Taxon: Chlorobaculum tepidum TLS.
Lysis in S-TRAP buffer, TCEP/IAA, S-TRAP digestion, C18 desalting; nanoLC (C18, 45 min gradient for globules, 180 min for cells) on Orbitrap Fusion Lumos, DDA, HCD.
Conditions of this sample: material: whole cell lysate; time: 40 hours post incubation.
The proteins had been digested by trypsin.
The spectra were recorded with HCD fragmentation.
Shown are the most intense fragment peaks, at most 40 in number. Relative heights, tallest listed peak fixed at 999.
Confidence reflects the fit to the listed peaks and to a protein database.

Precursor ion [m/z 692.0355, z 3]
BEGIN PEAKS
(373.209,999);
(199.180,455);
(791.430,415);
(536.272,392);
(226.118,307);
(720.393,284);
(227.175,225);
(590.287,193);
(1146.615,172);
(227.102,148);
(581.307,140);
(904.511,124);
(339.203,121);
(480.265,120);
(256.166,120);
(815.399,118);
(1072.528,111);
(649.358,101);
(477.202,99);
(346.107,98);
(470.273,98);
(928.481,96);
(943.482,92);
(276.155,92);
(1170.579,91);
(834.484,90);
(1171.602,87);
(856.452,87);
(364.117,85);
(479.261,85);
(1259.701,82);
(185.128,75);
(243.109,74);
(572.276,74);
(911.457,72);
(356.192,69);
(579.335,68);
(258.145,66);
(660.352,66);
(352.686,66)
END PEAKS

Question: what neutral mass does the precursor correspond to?
That works out to 2073.085 Da: (m/z − 1.00728) × 3.

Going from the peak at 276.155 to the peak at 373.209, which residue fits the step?
With a residue mass of 97.053, proline (P) matches the gap of 97.054.

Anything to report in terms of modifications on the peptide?
Yes, this peptide carries oxidation on M5.

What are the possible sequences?
IIESM(+15.99)PQLGGQLAALYPEK (prob. 0.99)

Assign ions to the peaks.
* 373.209 = y3
* 199.180 = a2
* 791.430 = y7
* 536.272 = y4
* 226.118 = internal-PQ
* 720.393 = y6
* 227.175 = b2
* 590.287 = b5
* 1146.615 = y11
* 227.102 = internal-PE
* 581.307 = internal-PQLGGQ
* 904.511 = y8
* 339.203 = internal-PQL
* 256.166 = internal-LAA
* 815.399 = b7
* 649.358 = y5
* 477.202 = internal-IESM(+15.99)
* 346.107 = internal-ESM(+15.99)-H2O
* 928.481 = b8
* 276.155 = y2
* 1170.579 = b11
* 364.117 = internal-ESM(+15.99)
* 1259.701 = y12
* 185.128 = internal-LA
* 243.109 = internal-GGQ
* 572.276 = b5-H2O
* 911.457 = b8-NH3
* 356.192 = internal-QLGG
* 258.145 = y2-H2O

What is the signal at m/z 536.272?
The peak at m/z 536.272 is y4: the last 4 residues (YPEK), charge 1+.